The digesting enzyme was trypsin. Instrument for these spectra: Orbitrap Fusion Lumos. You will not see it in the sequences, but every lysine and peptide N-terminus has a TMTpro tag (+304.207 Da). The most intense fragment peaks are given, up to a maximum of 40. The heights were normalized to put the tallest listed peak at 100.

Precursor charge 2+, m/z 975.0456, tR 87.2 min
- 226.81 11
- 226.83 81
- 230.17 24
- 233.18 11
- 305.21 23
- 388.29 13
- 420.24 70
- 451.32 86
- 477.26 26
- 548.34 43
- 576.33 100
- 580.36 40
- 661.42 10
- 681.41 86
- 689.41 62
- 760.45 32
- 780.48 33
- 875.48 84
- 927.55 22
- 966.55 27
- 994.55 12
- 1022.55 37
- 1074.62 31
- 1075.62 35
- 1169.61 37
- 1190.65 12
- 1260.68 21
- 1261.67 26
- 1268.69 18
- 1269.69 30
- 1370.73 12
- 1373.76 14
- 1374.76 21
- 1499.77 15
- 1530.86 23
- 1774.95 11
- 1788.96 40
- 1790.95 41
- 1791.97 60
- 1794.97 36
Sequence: DGVIADFFVTEK
Chance of being right: 0.99
Next best: none
Modifications: only the fixed ones
Precursor mass error: -1.9 ppm
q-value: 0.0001
Precursor neutral mass: 1948.077 Da
Order not fixed by the main ion series: none
Peak identities:
- tag ion, 305.21
- b1, 420.24
- y1, 451.32
- b2, 477.26
- a3, 548.34
- b3, 576.33
- y2, 580.36
- a4, 661.42
- y3, 681.41
- b4, 689.41
- b5, 760.45
- y4, 780.48
- b6, 875.48
- y5, 927.55
- a7, 994.55
- b7, 1022.55
- y6, 1074.62
- y6 M+1, 1075.62
- b8, 1169.61
- y8, 1260.68
- y8 M+1, 1261.67
- b9, 1268.69
- y9, 1373.76
- y9 M+1, 1374.76